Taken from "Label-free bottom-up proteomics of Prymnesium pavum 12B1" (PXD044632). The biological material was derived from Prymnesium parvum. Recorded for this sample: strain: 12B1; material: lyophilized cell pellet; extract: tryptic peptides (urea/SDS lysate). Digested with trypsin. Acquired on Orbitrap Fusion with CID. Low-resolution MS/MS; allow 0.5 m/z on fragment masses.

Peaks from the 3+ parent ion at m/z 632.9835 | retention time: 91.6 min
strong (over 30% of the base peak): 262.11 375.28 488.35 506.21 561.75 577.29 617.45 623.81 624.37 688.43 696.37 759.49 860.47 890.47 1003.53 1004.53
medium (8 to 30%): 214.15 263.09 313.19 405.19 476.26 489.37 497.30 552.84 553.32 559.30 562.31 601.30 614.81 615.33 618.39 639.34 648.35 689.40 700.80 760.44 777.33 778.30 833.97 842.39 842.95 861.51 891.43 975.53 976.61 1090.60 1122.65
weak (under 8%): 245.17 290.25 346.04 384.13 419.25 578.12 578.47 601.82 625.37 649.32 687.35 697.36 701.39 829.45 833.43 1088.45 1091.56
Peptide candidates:
#1 NVVALGAGFSDGLGYGGNTK | 0.90
Modified residues: none
Chemical formula: C83H129N23O28
Calculated mass: 1895.9377 Da
Precursor mass error: -4.8 ppm
From protein: Glycerol-3-phosphate dehydrogenase [NAD(+)] (AB1Y20_003478, A0AB34JF36)
Precursor neutral mass: 1895.929 Da
Stretches of unproven order: N1-V2, G6-F9, S10-G12, G17-K20
Interpreted peaks: 419.25 [y4+], 476.26 [y5+ +G], 639.34 [y6+ +Y], 696.37 [y7+ +G], 405.19 [y8++ +L], 700.80 [y15++], 842.39 [y18++ +VAL], 214.15 [b2+ +NV], 313.19 [b3+ +V], 384.13 [b4+ +A], 497.30 [b5+ +L], 829.45 [b9+], 1088.45 [b12+ +SDG], 601.30 [b13++ +L], 833.43 [y18-H2O++], 759.49 [b17-H2O++], 697.36 [y7+ 13C]